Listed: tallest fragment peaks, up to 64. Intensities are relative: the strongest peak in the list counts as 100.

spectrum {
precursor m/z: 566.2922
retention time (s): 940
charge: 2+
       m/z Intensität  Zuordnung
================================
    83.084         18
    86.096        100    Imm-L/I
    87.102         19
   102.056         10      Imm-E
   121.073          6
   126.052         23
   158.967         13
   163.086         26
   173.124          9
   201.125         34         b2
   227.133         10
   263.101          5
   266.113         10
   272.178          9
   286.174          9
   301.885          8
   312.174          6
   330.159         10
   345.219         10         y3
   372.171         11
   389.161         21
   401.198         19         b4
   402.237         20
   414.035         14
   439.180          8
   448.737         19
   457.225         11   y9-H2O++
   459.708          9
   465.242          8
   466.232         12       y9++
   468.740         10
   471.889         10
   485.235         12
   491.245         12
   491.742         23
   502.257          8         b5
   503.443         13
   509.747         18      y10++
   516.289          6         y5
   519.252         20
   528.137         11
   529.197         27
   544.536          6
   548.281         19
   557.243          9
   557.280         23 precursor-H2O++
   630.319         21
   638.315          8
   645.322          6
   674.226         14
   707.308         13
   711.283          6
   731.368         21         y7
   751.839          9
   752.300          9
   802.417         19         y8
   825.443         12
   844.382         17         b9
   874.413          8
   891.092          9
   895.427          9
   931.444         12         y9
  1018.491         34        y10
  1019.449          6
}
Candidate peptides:
1) ISEATNNGGLR (secure)
Precursor error: +1.6 ppm
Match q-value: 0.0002
Order taken from the database: N7-G8, L10-R11

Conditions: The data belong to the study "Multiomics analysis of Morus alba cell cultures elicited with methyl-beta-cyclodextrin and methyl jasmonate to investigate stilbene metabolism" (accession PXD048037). The biological material was derived from Morus alba. Cleaved with trypsin. Note that the data were acquired on 6550 iFunnel Q-TOF LC/MS with CID fragmentation.